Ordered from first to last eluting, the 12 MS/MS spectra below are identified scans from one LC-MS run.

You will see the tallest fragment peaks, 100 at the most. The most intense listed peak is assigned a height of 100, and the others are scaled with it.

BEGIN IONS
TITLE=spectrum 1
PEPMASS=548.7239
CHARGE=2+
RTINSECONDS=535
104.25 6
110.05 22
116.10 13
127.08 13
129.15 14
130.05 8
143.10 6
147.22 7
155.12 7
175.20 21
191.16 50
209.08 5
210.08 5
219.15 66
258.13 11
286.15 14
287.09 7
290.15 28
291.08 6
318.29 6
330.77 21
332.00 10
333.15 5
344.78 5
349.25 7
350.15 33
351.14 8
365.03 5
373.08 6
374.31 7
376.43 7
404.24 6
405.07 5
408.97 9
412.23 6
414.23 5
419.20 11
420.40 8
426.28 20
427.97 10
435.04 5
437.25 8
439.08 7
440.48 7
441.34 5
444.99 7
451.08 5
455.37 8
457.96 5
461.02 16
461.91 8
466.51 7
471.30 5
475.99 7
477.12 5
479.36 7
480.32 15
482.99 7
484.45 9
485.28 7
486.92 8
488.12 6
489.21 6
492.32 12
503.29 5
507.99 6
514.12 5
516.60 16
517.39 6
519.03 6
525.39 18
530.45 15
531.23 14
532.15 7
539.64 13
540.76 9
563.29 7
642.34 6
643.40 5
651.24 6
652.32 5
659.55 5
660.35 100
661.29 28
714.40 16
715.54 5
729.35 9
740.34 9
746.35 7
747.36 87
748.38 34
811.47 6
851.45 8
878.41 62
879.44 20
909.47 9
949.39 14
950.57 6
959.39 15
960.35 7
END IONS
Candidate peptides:
* M(ox)AMSPASDDR - 99%
Mods: oxidation on M1
Precursor error: +0.7 ppm
Matched intensity: 50%
Bond coverage: 8 of 9
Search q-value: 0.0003
From protein: Glypican-1 (Gpc1, Q9QZF2)
Location: 404-413
Order not shown by the fragments: S7-D8
What each peak is: 175.20 = y1+, 290.15 = y2+, 492.32 = y4+, 563.29 = y5+, 660.35 = y6+, 330.77 = y6++, 747.36 = y7+, 878.41 = y8+, 949.39 = y9+, 219.15 = b2+, 350.15 = b3+, 437.25 = b4+, 642.34 = y6-H2O+, 729.35 = y7-H2O+, 419.20 = b4-H2O+, 191.16 = a2+, 539.64 = p-H2O++, 351.14 = b3+ isotope, 661.29 = y6+ isotope, 748.38 = y7+ isotope, 879.44 = y8+ isotope, 950.57 = y9+ isotope

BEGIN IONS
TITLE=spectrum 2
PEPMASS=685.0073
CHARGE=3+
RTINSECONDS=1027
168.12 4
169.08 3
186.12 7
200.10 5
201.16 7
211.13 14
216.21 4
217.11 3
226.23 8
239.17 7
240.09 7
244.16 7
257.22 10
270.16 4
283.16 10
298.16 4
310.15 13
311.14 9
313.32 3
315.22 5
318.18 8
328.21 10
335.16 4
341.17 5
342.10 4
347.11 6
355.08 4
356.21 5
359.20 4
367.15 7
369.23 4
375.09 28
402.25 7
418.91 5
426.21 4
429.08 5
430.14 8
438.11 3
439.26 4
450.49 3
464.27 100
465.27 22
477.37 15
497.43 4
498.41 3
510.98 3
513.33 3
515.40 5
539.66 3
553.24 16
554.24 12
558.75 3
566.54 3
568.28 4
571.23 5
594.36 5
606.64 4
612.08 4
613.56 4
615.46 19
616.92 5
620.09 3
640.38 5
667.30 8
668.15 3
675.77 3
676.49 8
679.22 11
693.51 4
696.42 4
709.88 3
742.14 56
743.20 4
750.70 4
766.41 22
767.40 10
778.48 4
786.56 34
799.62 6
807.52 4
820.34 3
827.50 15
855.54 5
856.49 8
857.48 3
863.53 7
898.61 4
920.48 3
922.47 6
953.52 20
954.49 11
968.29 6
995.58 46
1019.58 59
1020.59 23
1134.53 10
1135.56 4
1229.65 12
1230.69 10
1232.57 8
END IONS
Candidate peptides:
* QGAAQDPGVPGVRPSGDPGYK - 99%
Mods: none
Precursor error: -1.2 ppm
Matched intensity: 38%
Bond coverage: 11 of 20
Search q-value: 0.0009
From protein: Interleukin-4 receptor subunit alpha (Il4r, P16382)
Location: 584-604
Order not shown by the fragments: Q1-G2, G8-V9, P10-R13, P14-D17, Y20-K21
What each peak is: 310.15 = y2+, 367.15 = y3+, 464.27 = y4+, 820.34 = y8+, 1229.65 = y12+, 615.46 = y12++, 693.51 = y14++, 742.14 = y15++, 799.62 = y16++, 186.12 = b2+, 257.22 = b3+, 328.21 = b4+, 571.23 = b6+, 168.12 = b2-H2O+, 239.17 = b3-H2O+, 240.09 = b3-NH3+, 439.26 = b5-NH3+, 553.24 = b6-H2O+, 786.56 = b17-H2O++, 679.22 = p-H2O+++, 465.27 = y4+ isotope, 1230.69 = y12+ isotope

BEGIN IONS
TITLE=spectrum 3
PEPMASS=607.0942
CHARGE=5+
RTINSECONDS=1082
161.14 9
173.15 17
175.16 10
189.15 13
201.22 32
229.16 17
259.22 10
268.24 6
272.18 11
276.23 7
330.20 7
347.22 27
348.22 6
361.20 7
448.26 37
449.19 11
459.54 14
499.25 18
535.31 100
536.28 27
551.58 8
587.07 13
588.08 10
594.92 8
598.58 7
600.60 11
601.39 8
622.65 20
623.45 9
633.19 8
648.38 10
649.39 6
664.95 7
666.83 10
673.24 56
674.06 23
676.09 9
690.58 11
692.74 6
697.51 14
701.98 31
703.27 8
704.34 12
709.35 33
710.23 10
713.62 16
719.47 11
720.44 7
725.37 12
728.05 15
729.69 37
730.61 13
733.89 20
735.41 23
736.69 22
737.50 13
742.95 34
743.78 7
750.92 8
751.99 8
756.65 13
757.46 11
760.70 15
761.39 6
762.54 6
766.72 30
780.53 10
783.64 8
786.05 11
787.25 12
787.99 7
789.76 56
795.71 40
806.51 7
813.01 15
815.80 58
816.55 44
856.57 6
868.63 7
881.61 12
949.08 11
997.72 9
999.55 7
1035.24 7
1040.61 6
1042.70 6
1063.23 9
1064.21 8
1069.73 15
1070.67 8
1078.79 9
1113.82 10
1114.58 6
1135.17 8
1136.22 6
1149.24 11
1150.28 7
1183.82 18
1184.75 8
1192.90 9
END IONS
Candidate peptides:
* VETVNREPLTMHSDREDDTASISTATR - 99%
Mods: none
Precursor error: +1.1 ppm
Matched intensity: 36%
Bond coverage: 13 of 26
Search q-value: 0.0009
From protein: Kin of IRRE-like protein 1 (Kirrel1, Q80W68)
Location: 572-598
Order not shown by the fragments: V1-E2, T3-L9, T10-M11, S13-D18
What each peak is: 175.16 = y1+, 276.23 = y2+, 347.22 = y3+, 448.26 = y4+, 535.31 = y5+, 268.24 = y5++, 648.38 = y6+, 735.41 = y7+, 806.51 = y8+, 813.01 = y15++, 881.61 = y16++, 997.72 = y18++, 229.16 = b2+, 704.34 = b12++, 1063.23 = b18++, 709.35 = b18+++, 1113.82 = b19++, 742.95 = b19+++, 1149.24 = b20++, 766.72 = b20+++, 1192.90 = b21++, 795.71 = b21+++, 201.22 = a2+, 449.19 = y4+ isotope, 536.28 = y5+ isotope, 649.39 = y6+ isotope

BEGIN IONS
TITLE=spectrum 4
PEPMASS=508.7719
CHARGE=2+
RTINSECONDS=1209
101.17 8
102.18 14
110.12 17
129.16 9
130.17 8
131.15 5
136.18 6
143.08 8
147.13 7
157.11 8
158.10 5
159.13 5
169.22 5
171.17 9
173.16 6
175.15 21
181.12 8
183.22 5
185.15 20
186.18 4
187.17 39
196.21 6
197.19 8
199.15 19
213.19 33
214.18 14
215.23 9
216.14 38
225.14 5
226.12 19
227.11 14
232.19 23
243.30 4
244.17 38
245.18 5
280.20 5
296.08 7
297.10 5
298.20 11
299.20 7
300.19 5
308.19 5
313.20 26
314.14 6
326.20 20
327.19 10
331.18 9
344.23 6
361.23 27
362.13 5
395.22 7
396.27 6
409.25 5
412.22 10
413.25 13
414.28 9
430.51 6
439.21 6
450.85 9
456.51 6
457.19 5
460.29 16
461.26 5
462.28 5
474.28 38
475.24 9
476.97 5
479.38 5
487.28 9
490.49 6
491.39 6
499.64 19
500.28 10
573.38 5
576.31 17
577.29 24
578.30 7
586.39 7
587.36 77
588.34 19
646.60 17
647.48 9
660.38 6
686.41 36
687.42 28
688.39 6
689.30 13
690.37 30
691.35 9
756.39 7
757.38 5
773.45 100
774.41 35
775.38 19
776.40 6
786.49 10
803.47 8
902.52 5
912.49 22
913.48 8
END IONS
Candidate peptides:
* NESVLLEGR - 99%
Mods: none
Precursor error: -0.6 ppm
Matched intensity: 42%
Bond coverage: 8 of 8
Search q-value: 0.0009
From protein: Proteinase-activated receptor 1 (F2r, P30558)
Location: 67-75
Order not shown by the fragments: none
What each peak is: 175.15 = y1+, 232.19 = y2+, 361.23 = y3+, 474.28 = y4+, 587.36 = y5+, 686.41 = y6+, 773.45 = y7+, 902.52 = y8+, 244.17 = b2+, 331.18 = b3+, 157.11 = y1-H2O+, 226.12 = b2-H2O+, 313.20 = b3-H2O+, 412.22 = b4-H2O+, 413.25 = b4-NH3+, 216.14 = a2+, 499.64 = p-H2O++, 362.13 = y3+ isotope, 475.24 = y4+ isotope, 588.34 = y5+ isotope, 774.41 = y7+ isotope

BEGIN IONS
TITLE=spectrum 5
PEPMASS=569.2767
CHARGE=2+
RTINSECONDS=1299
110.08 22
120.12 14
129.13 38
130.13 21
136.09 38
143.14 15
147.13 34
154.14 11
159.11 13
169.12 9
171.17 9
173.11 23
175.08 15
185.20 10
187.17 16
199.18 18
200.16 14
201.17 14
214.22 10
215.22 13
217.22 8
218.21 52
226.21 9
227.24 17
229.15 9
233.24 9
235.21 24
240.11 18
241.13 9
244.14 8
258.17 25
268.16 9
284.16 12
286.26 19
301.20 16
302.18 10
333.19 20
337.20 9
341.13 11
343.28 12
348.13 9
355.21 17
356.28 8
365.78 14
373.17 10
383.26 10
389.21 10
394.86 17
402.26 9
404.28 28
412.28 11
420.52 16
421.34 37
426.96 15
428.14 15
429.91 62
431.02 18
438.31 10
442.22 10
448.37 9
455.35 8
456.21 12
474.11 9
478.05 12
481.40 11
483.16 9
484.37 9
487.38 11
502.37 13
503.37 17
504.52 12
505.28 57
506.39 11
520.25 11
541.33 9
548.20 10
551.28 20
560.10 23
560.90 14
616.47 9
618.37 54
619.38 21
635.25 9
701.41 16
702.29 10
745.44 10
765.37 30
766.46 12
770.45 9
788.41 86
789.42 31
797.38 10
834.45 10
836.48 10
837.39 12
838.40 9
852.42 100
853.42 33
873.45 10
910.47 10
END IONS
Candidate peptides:
* DGISM(ox)LTADAK - 99%
Mods: oxidation on M5
Precursor error: +0.4 ppm
Matched intensity: 33%
Bond coverage: 9 of 10
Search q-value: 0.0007
From protein: Junctional adhesion molecule A (F11r, O88792)
Location: 168-178
Order not shown by the fragments: D1-G2
What each peak is: 147.13 = y1+, 218.21 = y2+, 333.19 = y3+, 404.28 = y4+, 505.28 = y5+, 618.37 = y6+, 765.37 = y7+, 852.42 = y8+, 173.11 = b2+, 373.17 = b4+, 520.25 = b5+, 129.13 = y1-H2O+, 834.45 = y8-H2O+, 268.16 = b3-H2O+, 355.21 = b4-H2O+, 258.17 = a3+, 506.39 = y5+ isotope, 619.38 = y6+ isotope, 766.46 = y7+ isotope, 853.42 = y8+ isotope

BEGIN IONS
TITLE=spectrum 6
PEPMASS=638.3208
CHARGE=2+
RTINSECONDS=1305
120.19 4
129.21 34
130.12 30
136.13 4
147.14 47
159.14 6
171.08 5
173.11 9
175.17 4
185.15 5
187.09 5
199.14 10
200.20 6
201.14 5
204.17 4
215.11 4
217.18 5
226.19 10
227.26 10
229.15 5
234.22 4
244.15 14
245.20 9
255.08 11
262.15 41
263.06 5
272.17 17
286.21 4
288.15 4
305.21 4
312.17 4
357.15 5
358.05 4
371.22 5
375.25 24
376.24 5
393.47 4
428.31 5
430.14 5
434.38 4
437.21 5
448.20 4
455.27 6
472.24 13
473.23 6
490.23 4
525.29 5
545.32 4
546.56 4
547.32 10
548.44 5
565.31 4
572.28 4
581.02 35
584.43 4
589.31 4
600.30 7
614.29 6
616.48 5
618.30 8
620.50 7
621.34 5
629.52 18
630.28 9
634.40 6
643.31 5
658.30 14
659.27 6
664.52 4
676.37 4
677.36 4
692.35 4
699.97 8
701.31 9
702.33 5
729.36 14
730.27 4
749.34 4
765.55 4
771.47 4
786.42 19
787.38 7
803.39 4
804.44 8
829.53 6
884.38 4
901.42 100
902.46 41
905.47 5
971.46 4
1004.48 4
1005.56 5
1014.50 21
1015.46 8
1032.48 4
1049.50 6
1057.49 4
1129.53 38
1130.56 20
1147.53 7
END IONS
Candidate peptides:
* DRVTWAGDLDK - 99%
Mods: none
Precursor error: +1.2 ppm
Matched intensity: 63%
Bond coverage: 10 of 10
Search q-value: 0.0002
From protein: Myelin protein zero-like protein 1 (Mpzl1, Q3TEW6)
Location: 105-115
Order not shown by the fragments: none
What each peak is: 147.14 = y1+, 262.15 = y2+, 375.25 = y3+, 490.23 = y4+, 547.32 = y5+, 618.30 = y6+, 804.44 = y7+, 905.47 = y8+, 1004.48 = y9+, 581.02 = y10++, 272.17 = b2+, 371.22 = b3+, 472.24 = b4+, 658.30 = b5+, 729.36 = b6+, 786.42 = b7+, 901.42 = b8+, 1014.50 = b9+, 1129.53 = b10+, 129.21 = y1-H2O+, 600.30 = y6-H2O+, 255.08 = b2-NH3+, 455.27 = b4-NH3+, 884.38 = b8-NH3+, 244.15 = a2+ or y2-H2O+, 629.52 = p-H2O++, 159.14 = immonium W, 376.24 = y3+ isotope, 548.44 = y5+ isotope, 659.27 = b5+ isotope, 730.27 = b6+ isotope, 902.46 = b8+ isotope, 1015.46 = b9+ isotope, 1130.56 = b10+ isotope

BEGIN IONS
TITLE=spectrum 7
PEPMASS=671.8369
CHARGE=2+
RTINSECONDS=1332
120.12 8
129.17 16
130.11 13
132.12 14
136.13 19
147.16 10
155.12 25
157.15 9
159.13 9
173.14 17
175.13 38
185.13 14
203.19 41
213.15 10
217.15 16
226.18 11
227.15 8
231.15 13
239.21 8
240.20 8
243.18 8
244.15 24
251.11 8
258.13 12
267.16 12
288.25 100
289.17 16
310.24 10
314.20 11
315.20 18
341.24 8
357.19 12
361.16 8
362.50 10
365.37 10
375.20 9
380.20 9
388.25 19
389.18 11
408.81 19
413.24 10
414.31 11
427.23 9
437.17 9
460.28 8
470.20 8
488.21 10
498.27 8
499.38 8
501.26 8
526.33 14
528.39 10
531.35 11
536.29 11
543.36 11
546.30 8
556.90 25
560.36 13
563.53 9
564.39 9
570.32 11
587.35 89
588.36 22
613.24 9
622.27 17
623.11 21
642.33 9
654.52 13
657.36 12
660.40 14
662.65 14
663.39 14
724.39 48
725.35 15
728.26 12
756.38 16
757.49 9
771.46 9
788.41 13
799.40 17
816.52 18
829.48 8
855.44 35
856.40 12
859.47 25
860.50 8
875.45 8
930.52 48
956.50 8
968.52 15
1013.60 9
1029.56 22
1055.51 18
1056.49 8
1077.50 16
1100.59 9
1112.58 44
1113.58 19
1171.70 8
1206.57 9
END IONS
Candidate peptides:
* VMGSLMHPSDLR - 99%
Mods: none
Precursor error: +4.4 ppm
Matched intensity: 41%
Bond coverage: 7 of 11
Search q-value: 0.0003
From protein: Myelin regulatory factor (Myrf, Q3UR85)
Location: 579-590
Order not shown by the fragments: V1-M2, G3-S4, P8-D10
What each peak is: 175.13 = y1+, 288.25 = y2+, 587.35 = y5+, 724.39 = y6+, 855.44 = y7+, 968.52 = y8+, 1112.58 = y10+, 556.90 = y10++, 231.15 = b2+, 375.20 = b4+, 488.21 = b5+, 756.38 = b7+, 157.15 = y1-H2O+, 570.32 = y5-NH3+, 213.15 = b2-H2O+, 357.19 = b4-H2O+, 470.20 = b5-H2O+, 203.19 = a2+, 460.28 = a5+, 528.39 = y9++ or b10++, 1055.51 = y9+ or b10+, 588.36 = y5+ isotope, 725.35 = y6+ isotope, 757.49 = b7+ isotope, 856.40 = y7+ isotope, 1113.58 = y10+ isotope

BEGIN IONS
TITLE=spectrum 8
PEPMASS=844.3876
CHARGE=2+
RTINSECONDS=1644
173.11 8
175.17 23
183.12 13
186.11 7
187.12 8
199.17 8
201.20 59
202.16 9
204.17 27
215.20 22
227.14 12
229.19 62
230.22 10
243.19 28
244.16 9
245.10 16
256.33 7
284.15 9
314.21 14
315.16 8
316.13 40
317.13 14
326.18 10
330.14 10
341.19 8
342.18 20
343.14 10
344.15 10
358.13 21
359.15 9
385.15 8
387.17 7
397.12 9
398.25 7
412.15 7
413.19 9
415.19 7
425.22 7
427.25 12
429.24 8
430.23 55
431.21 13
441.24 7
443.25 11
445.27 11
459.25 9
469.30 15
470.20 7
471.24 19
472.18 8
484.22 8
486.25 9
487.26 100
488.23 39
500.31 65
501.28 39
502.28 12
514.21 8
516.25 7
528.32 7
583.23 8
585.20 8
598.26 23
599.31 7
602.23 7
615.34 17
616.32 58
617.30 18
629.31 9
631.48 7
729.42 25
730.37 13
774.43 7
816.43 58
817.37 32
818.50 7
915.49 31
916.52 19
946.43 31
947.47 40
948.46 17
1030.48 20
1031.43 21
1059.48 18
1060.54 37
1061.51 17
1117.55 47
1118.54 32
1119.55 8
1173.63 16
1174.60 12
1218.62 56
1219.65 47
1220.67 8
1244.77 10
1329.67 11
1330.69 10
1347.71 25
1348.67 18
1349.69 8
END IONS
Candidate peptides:
* AEDEALLSEDDPIDR - 99%
Mods: none
Precursor error: +1.3 ppm
Matched intensity: 22%
Bond coverage: 11 of 14
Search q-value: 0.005
From protein: Neurogenic locus notch homolog protein 2 (Notch2, O35516)
Location: 1773-1787
Order not shown by the fragments: A1-E2, P12-D14
What each peak is: 175.17 = y1+, 500.31 = y4+, 615.34 = y5+, 730.37 = y6+, 430.23 = y7++, 946.43 = y8+, 1059.48 = y9+, 201.20 = b2+, 316.13 = b3+, 445.27 = b4+, 516.25 = b5+, 629.31 = b6+, 385.15 = y3-H2O+, 598.26 = y5-NH3+, 183.12 = b2-H2O+, 427.25 = b4-H2O+, 173.11 = a2+, 599.31 = y5-NH3+ isotope

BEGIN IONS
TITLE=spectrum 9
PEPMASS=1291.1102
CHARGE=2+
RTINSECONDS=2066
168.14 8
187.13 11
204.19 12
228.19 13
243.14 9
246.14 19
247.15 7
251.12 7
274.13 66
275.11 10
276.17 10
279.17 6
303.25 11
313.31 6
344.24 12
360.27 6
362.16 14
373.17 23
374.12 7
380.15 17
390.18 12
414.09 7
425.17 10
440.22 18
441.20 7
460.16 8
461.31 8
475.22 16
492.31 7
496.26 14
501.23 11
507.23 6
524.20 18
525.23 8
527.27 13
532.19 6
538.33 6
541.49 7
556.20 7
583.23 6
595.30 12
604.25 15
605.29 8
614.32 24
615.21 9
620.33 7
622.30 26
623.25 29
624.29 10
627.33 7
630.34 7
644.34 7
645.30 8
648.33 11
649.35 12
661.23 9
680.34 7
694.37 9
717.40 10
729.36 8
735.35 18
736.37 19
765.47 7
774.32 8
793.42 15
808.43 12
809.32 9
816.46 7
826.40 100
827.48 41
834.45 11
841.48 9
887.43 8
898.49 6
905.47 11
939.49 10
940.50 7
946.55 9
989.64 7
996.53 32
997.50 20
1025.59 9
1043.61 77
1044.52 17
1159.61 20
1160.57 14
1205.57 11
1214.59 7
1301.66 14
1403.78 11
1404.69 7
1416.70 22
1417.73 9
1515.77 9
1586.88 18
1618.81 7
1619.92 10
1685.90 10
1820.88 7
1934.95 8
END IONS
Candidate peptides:
* SWVQFNSNSQLMYGLPDSSHVGK - 98%
Mods: none
Precursor error: -0.3 ppm
Matched intensity: 39%
Bond coverage: 16 of 22
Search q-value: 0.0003
Order not shown by the fragments: S1-W2, N6-N8, S9-Q10, L11-M12, G22-K23
What each peak is: 204.19 = y2+, 303.25 = y3+, 440.22 = y4+, 527.27 = y5+, 614.32 = y6+, 729.36 = y7+, 826.40 = y8+, 939.49 = y9+, 996.53 = y10+, 1159.61 = y11+, 1403.78 = y13+, 1618.81 = y15+, 274.13 = b2+, 373.17 = b3+, 501.23 = b4+, 648.33 = b5+, 187.13 = y2-NH3+, 808.43 = y8-H2O+, 630.34 = b5-H2O+, 946.55 = b8-NH3+, 246.14 = a2+, 620.33 = a5+, 374.12 = b3+ isotope, 441.20 = y4+ isotope, 615.21 = y6+ isotope, 827.48 = y8+ isotope, 940.50 = y9+ isotope, 997.50 = y10+ isotope

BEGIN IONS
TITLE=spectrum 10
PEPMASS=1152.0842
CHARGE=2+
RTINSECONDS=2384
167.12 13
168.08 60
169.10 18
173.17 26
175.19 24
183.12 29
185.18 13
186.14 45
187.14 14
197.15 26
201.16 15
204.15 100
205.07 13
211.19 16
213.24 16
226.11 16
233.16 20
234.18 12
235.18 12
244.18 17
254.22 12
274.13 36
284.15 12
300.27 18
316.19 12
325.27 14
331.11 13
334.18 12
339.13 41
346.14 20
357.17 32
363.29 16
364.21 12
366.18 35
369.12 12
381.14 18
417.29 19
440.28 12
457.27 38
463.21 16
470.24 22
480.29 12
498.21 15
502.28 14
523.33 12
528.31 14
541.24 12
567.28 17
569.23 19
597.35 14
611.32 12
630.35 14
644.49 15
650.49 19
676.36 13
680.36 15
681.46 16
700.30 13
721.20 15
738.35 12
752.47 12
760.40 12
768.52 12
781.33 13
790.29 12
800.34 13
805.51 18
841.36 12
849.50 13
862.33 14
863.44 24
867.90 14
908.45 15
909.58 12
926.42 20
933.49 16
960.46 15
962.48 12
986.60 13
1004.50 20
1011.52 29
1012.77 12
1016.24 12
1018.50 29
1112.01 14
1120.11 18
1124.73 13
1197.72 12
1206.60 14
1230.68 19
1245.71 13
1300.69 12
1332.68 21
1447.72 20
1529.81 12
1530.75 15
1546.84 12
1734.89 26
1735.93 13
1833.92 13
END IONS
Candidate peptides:
* EVQIVSTVDSSFPYAIYTQR - 99%
Mods: none
Precursor error: +2.5 ppm
Matched intensity: 20%
Bond coverage: 11 of 19
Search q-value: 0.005
From protein: Immunoglobulin superfamily member 3 (Igsf3, Q6ZQA6)
Location: 68-87
Order not shown by the fragments: E1-Q3, S6-T7, S11-F12, P13-A15, Y17-Q19
What each peak is: 175.19 = y1+, 567.28 = y4+, 680.36 = y5+, 1011.52 = y8+, 1245.71 = y10+, 1332.68 = y11+, 1447.72 = y12+, 1546.84 = y13+, 1734.89 = y15+, 867.90 = y15++, 1833.92 = y16+, 357.17 = b3+, 470.24 = b4+, 569.23 = b5+, 211.19 = b2-H2O+, 339.13 = b3-H2O+, 201.16 = a2+, 1735.93 = y15+ isotope

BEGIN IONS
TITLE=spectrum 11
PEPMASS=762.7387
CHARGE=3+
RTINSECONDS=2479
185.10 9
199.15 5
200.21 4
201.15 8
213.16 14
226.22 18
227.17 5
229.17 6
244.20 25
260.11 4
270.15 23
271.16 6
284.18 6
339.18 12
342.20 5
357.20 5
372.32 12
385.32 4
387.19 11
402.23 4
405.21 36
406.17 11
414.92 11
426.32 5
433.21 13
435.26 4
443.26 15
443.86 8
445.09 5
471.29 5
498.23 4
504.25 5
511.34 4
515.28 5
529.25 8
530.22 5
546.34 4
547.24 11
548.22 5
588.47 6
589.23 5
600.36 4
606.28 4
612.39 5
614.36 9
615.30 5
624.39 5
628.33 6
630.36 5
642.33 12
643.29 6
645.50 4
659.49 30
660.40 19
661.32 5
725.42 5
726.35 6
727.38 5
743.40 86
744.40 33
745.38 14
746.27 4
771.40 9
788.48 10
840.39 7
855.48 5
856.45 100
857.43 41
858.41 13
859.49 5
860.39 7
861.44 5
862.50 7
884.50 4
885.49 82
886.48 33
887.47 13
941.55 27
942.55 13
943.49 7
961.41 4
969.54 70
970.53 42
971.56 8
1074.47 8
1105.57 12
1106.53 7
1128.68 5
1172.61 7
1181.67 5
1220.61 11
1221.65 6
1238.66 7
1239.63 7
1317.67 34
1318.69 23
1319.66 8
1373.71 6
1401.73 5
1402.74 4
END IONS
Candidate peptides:
* MNRIIDLIPDGYPQISCLPK - 99%
Mods: none
Precursor error: +1.3 ppm
Matched intensity: 63%
Bond coverage: 15 of 19
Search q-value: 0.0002
From protein: Sodium/potassium-transporting ATPase subunit beta-3 (Atp1b3, P97370)
Location: 175-194
Order not shown by the fragments: M1-R3, S16-C17, P19-K20
What each peak is: 244.20 = y2+, 357.20 = y3+, 547.24 = y5+, 660.40 = y6+, 788.48 = y7+, 885.49 = y8+, 1105.57 = y10+, 1220.61 = y11+, 1317.67 = y12+, 659.49 = y12++, 402.23 = b3+, 515.28 = b4+, 628.33 = b5+, 743.40 = b6+, 372.32 = b6++, 856.45 = b7+, 969.54 = b8+, 1181.67 = b10+, 1238.66 = b11+, 1401.73 = b12+, 226.22 = y2-H2O+, 339.18 = y3-H2O+, 529.25 = y5-H2O+, 642.33 = y6-H2O+, 771.40 = y7-NH3+, 498.23 = b4-NH3+, 725.42 = b6-H2O+, 726.35 = b6-NH3+, 600.36 = a5+, 941.55 = a8+, 443.26 = y4-NH3+ or y8++, 548.22 = y5+ isotope, 643.29 = y6-H2O+ isotope, 661.32 = y6+ isotope, 744.40 = b6+ isotope, 857.43 = b7+ isotope, 970.53 = b8+ isotope, 1106.53 = y10+ isotope, 1318.69 = y12+ isotope, 1402.74 = b12+ isotope

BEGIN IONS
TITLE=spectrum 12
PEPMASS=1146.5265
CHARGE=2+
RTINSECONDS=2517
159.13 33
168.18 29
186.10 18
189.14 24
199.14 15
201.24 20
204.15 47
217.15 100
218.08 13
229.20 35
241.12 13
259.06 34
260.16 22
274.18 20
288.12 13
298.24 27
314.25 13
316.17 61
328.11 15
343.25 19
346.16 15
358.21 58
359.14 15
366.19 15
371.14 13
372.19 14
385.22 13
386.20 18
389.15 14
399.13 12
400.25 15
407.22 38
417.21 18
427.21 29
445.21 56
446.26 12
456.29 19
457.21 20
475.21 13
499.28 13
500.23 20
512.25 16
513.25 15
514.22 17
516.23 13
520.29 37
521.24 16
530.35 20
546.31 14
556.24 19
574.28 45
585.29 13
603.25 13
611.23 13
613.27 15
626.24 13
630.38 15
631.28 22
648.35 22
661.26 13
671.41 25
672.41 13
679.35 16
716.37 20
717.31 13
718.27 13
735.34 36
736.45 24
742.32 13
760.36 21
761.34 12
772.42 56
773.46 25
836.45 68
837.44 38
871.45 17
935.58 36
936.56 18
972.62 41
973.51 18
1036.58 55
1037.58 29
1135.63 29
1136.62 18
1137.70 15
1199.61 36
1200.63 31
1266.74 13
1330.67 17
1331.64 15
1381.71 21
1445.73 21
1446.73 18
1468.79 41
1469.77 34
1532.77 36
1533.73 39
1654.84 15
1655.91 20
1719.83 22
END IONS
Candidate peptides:
* SEVEEWSDMYTVTSQLM(ox)LK - 99%
Mods: oxidation on M17
Precursor error: +2.0 ppm
Matched intensity: 49%
Bond coverage: 16 of 18
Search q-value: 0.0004
From protein: Cell adhesion molecule 1 (Cadm1, Q8R5M8)
Location: 193-211
Order not shown by the fragments: S1-E2, L18-K19
What each peak is: 260.16 = y2+, 407.22 = y3+, 520.29 = y4+, 648.35 = y5+, 735.34 = y6+, 836.45 = y7+, 935.58 = y8+, 1036.58 = y9+, 1199.61 = y10+, 1330.67 = y11+, 1445.73 = y12+, 1532.77 = y13+, 217.15 = b2+, 316.17 = b3+, 445.21 = b4+, 574.28 = b5+, 760.36 = b6+, 389.15 = y3-H2O+, 630.38 = y5-H2O+, 199.14 = b2-H2O+, 298.24 = b3-H2O+, 427.21 = b4-H2O+, 556.24 = b5-H2O+, 742.32 = b6-H2O+, 189.14 = a2+, 288.12 = a3+, 417.21 = a4+, 546.31 = a5+, 159.13 = immonium W, 446.26 = b4+ isotope, 521.24 = y4+ isotope, 761.34 = b6+ isotope, 837.44 = y7+ isotope, 936.56 = y8+ isotope, 1037.58 = y9+ isotope, 1200.63 = y10+ isotope, 1331.64 = y11+ isotope, 1446.73 = y12+ isotope, 1533.73 = y13+ isotope

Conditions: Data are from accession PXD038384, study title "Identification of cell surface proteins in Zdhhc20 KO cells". The biological source of the sample is Mus musculus. ZDHHC20, a palmitoyl transferase found in an shRNA screen to promote the metastatic outgrowth of pancreatic cancer cells, was knocked out by CRISPR/Cas9 in mouse pancreatic cancer cells. The cell surface proteome of the knockout cells was compared with that of the parental cells. The sample: material: pancreatic cancer cells; genotype: wild type (parental); extract: cell surface biotinylation enrichment. Enzyme used for proteolysis: trypsin. The mass spectrometer used was Orbitrap Fusion Lumos, with HCD as the fragmentation method. MS2 resolution: low (0.5 m/z tolerance).